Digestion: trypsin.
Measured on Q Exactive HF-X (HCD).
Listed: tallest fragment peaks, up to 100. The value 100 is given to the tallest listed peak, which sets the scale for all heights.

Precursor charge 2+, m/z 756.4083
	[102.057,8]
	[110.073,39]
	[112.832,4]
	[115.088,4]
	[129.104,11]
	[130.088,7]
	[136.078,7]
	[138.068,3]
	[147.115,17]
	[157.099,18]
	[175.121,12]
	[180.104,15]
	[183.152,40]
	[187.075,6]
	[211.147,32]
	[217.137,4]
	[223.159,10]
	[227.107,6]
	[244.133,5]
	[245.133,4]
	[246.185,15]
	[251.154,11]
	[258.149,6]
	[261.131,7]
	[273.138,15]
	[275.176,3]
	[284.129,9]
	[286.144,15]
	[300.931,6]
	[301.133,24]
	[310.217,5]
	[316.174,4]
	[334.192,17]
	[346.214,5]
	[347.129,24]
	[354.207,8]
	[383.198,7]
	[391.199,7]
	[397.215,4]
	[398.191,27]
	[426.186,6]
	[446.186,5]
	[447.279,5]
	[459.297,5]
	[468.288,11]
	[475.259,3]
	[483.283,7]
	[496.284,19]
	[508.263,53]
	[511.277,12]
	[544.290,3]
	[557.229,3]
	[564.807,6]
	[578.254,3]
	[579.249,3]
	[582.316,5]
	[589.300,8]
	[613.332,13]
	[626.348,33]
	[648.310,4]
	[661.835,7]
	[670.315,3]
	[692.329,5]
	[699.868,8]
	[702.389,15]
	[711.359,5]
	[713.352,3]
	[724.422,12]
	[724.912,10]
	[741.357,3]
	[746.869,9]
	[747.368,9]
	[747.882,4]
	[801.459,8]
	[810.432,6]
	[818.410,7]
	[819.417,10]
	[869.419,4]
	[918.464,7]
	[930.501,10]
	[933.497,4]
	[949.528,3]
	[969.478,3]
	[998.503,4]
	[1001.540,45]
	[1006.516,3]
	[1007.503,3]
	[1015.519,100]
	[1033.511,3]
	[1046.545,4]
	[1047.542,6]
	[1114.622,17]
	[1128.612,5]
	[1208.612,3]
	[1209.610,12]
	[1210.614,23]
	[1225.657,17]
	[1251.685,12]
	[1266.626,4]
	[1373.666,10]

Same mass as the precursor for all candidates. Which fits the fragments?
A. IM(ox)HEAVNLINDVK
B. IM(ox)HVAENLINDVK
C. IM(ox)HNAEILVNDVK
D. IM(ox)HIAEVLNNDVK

(D)
Matching b and y ions: 10 for A, 10 for B, 10 for C and 19 for D.

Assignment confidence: high
Peak assignments: 1001.540 [y9], 110.073 [immonium H], 626.348 [y11(2+)], 398.191 [b3], 334.192 [b3-CH4SO], 1114.622 [y10], 147.115 [y1], 246.185 [y2], 702.389 [y6], 511.277 [b4], 1251.685 [y11], 129.104 [y1-H2O], 930.501 [y8], 801.459 [y7], 102.057 [immonium E], 699.868 [y12(2+)], 589.300 [y5], 483.283 [a4], 261.131 [b2], 130.088 [y1-NH3], 810.432 [b7], 711.359 [b6], 582.316 [b5], 447.279 [b4-CH4SO], 1266.626 [b11], 475.259 [y4]
Probably co-isolated: VGEPLPSENELAQK (2+, m/z 755.91): 157.099 [b2], 275.176 [y2], 286.144 [b3], 346.214 [y3], 383.198 [b4], 459.297 [y4], 496.284 [b5], 918.464 [y8], 1015.519 [y9], 1128.612 [y10], 1225.657 [y11]